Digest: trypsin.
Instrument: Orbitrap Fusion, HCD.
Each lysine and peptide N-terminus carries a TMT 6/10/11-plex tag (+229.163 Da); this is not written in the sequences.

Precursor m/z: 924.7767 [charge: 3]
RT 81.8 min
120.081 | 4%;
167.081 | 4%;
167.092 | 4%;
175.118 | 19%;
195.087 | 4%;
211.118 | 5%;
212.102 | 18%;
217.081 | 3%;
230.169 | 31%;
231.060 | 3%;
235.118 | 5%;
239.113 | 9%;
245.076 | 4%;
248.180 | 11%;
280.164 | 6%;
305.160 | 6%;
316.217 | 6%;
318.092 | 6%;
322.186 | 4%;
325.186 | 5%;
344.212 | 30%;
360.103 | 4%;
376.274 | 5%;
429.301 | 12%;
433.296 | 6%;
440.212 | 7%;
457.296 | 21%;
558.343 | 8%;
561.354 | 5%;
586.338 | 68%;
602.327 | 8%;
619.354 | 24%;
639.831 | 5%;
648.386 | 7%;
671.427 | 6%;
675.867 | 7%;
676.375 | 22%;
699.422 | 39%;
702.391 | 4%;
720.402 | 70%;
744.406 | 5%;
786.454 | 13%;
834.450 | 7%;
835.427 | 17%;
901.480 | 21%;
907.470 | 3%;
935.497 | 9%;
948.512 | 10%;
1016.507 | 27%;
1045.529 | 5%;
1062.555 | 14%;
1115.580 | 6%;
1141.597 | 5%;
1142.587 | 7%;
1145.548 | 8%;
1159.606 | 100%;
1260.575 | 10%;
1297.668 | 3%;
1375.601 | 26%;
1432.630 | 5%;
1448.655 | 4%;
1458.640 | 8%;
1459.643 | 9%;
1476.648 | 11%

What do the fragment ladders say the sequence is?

At charge 3+, a precursor m/z of 924.7767 gives a neutral mass of 2771.308 Da.

y series, read from the C-terminus, starting from water plus a proton (19.018):
y1 175.118: +156.100 = R
y2 322.186: +147.068 = F
y(n) 619.354: +297.168 = a stretch that the mass alone does not identify
y(n) 720.402: +101.048 = T
y(n) 835.427: +115.025 = D
y(n) 948.512: +113.085 = L/I
y(n) 1062.555: +114.043 = N
y(n) 1159.606: +97.051 = P
From the last y ion to the whole peptide (MH+): 1612.71 = a stretch that the mass alone does not identify

b series (read from the N-terminus; start 1.007, a proton):
b1 344.212: +343.205 = N with the terminal +229.16
b2 457.296: +113.084 = L/I
b3 586.338: +129.042 = E
b4 699.422: +113.084 = L/I
b5 786.454: +87.032 = S
b6 901.480: +115.026 = D
b7 1016.507: +115.027 = D
b8 1145.548: +129.041 = E
b9 1260.575: +115.027 = D
b10 1375.601: +115.026 = D
b11 1476.648: +101.047 = T

Given the precursor mass, the b ion at 1476.648 and the y ion at 1159.606 break bonds that are 137.07 apart: H

Partial sequence: NLELSDDEDDTHPNLDT(297.168 Da)FR. L is written for L/I.

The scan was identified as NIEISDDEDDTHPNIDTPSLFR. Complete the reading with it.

Gap 297.168 -> PSL (297.169)
Peptide mass: 2771.309 Da (calculated).

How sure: very high, 99%
Interpreted peaks:
y10: 1159.61
y6: 720.40
b3: 586.34
b4: 699.42
cleaved tag: 230.17
b1: 344.21
b7: 1016.51
b10: 1375.60
y5: 619.35
b6: 901.48
b2: 457.30
y1: 175.12
PN internal: 212.10
y7: 835.43
y9: 1062.56
b5: 786.45
a2: 429.30
b11: 1476.65
y8: 948.51
b9: 1260.58
TH internal: 239.11
b11-H2O 13C: 1459.64
b11-H2O: 1458.64
y5-NH3: 602.33
a3: 558.34
b8: 1145.55
PNID internal: 440.21
y10-NH3: 1142.59
a4: 671.43
a1: 316.22
SDD internal: 318.09
y2-NH3: 305.16
y11-H2O++: 639.83
PNI internal: 325.19
y10-H2O: 1141.60
TH-CO internal: 211.12
HP internal: 235.12
y9-NH3: 1045.53
imm. F: 120.08
DE internal: 245.08
DDE internal: 360.10
y2: 322.19
a11: 1448.66
y6-H2O: 702.39
DD internal: 231.06
DT internal: 217.08